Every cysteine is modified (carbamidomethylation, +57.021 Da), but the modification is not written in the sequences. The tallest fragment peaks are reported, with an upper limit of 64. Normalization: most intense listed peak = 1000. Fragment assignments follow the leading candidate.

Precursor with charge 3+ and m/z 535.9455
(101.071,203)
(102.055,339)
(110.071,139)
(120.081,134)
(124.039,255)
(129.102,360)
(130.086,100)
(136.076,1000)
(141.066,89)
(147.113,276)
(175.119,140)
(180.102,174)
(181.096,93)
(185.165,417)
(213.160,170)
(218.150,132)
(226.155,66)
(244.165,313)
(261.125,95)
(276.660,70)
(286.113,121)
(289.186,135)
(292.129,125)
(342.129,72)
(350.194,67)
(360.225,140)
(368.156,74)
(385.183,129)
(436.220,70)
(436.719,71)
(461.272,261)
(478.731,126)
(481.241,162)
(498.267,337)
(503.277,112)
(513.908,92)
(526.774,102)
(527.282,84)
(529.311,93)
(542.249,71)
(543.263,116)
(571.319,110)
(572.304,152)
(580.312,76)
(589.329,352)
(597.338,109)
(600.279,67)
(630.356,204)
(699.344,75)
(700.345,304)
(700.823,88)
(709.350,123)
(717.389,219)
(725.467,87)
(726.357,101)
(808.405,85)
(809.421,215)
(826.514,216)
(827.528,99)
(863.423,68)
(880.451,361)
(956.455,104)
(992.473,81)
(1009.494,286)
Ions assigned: imm. Q at 101.07, imm. E at 102.06, y1-18 at 129.10, y1-17 at 130.09, imm. Y at 136.08, y1 at 147.11, a2 at 185.17, b2 at 213.16, y2 at 218.15, int(GNN) at 286.11, y3 at 289.19, int(YQ) at 292.13, y7-18^2 at 350.19, y4 at 360.23, int(VGNN) at 385.18, y5 at 461.27, b5-17 at 481.24, b5 at 498.27, y6-18 at 571.32, y6-17 at 572.30, b6-17 at 580.31, y6 at 589.33, b6 at 597.34, b7-17 at 709.35, y7 at 717.39, y8-17 at 863.42, y8 at 880.45, y9-17 at 992.47, y9 at 1009.49
Match: IVGNNVEYQQTAAAK
ID confidence: 0.99
Next best: none
PTMs: none
Backbone bonds with an ion: 11 of 14
Residues whose order the peaks leave open: I1-V2, G3-N5

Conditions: Cleaved with trypsin. Instrument: Orbitrap Exploris 480 (fragmentation by HCD).